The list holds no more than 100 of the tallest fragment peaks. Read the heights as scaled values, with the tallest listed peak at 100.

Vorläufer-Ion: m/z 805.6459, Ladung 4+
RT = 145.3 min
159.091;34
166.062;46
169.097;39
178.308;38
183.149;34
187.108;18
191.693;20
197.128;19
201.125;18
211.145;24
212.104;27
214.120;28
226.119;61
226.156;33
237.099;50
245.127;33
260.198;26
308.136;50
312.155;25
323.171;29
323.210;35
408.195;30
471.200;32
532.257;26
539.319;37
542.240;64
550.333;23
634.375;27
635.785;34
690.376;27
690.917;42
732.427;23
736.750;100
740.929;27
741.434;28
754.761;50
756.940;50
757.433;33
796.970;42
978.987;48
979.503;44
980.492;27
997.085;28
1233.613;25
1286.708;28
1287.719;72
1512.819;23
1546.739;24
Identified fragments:
y2 +IK 260.198
y8++ 532.257
y10 +GL 1233.613
y13 +EAL 1546.739
y17++ 978.987
b1 +(fo)-H 166.062
b2 +A 237.099
b3 +A 308.136
b4 +Y 471.200
b5 +A 542.240
internal PVD 312.155
internal PFY 408.195
imm W 159.091
Proposed peptide: (fo)-HAAYAWPFYKPVDVEALGLHDYC(cam)DIIK
Confidence in the match: 40%
Also possible: -
Precursor neutral mass: 3218.554 Da

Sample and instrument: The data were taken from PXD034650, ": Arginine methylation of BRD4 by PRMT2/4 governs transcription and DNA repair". The sample under study is from Homo sapiens. The protein sample was treated with trypsin for digestion. Tandem mass spectra were obtained on Orbitrap Fusion Lumos by means of HCD fragmentation.